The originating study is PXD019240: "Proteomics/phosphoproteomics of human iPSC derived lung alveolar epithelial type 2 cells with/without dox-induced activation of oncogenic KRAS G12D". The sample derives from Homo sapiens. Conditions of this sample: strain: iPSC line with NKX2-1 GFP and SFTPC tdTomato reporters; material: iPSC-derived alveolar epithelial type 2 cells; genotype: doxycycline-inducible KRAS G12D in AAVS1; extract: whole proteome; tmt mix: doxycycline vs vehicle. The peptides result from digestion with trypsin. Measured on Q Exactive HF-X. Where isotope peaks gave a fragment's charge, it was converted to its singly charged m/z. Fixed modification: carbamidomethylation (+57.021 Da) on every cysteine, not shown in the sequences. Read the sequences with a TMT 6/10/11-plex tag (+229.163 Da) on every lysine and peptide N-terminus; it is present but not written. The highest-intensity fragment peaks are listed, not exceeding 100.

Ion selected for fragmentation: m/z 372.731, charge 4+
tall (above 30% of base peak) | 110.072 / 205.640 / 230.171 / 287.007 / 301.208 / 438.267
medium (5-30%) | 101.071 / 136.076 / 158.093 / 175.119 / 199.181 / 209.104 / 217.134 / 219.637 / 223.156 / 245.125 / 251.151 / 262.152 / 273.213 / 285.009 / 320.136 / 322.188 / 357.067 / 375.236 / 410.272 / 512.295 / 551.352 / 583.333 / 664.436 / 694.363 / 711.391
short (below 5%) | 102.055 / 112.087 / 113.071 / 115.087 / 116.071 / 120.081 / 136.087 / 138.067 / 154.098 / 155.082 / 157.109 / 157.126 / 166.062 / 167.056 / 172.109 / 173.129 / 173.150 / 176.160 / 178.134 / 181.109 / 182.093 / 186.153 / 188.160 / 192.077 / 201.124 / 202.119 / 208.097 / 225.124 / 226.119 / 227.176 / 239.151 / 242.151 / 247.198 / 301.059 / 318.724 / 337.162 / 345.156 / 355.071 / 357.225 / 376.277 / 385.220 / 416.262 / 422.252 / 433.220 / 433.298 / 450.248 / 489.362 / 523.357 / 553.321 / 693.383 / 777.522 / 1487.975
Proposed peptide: AHLLLQAHLSR
Reliability: 99%
Not ruled out: none found
PTMs: only the fixed ones
Formula: C64[13C]4H115N20[15N]O16
Calculated mass: 1486.8935 Da
Matched intensity: 72%
Backbone bonds with an ion: 10 of 10
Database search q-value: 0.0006
Source protein: Activating signal cointegrator 1 complex subunit 3 (ASCC3, Q8N3C0)
Species: Homo sapiens
Order not fixed by the main ion series: none
Identified fragments: immonium Q = 101.071 | immonium H = 110.072 | immonium R-NH3 = 112.087 | y1-H2O = 157.109 | y1-NH3 = 158.093 | internal-LS-CO = 173.129 | y1 = 175.119 | internal-AH-CO = 181.109 | internal-LL-CO = 199.181 | internal-LS = 201.124 | internal-AH = 209.104 | b2 2+ = 219.637 | internal-HL-CO = 223.156 | internal-LL = 227.176 | tag ion = 230.171 | internal-LQ = 242.151 | y2-NH3 = 245.125 | internal-HL = 251.151 | y2 = 262.152 | a1 = 273.213 | b1 = 301.208 | internal-AHL = 322.188 | internal-QAH = 337.162 | y3-H2O = 357.225 | y3 = 375.236 | a2 = 410.272 | b2 = 438.267 | internal-LQAH = 450.248 | y4 = 512.295 | a3 = 523.357 | b3 = 551.352 | y5 = 583.333 | b4 = 664.436 | y6-H2O = 693.383 | y6-NH3 = 694.363 | y6 = 711.391 | b5 = 777.522